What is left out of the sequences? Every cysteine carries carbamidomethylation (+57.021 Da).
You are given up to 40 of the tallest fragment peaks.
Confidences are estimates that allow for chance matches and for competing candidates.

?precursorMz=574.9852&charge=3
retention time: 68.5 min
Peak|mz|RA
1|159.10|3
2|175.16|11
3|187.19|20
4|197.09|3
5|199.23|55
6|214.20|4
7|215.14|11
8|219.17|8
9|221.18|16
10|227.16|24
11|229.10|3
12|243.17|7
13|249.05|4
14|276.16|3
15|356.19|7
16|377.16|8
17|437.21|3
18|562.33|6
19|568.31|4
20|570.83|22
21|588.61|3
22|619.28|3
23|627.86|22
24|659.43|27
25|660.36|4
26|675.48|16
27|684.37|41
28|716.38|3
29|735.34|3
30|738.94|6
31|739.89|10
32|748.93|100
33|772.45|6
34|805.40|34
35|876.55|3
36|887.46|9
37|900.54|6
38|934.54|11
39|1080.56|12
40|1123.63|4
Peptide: LLELNPRPDISTQAR
ID confidence: 0.99
Precursor mass error: -5.0 ppm; Protein: Coatomer subunit alpha (AB1Y20_023311, A0AB34JGL1); Precursor neutral mass: 1721.934 Da; Residues whose order the peaks leave open: P6-R7, P8-I10, S11-A14
Assignments:
748.93	y13^2
199.23	a2
684.37	y12^2
805.40	y14^2
227.16	b2
627.86	y11^2
570.83	y10^2
675.48	y6 or b12^2
175.16	y1
739.89	b13^2 or y13-H2O^2
887.46	y8
562.33	y5
772.45	y7-H2O
1123.63	y10-NH3
229.10	y2-NH3

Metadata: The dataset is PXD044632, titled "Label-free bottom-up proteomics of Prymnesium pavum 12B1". Sample: Prymnesium parvum. Digestion was done with trypsin. Fragmentation was carried out by HCD, with Orbitrap Fusion as the instrument. Low-resolution MS/MS; allow 0.5 m/z on fragment masses.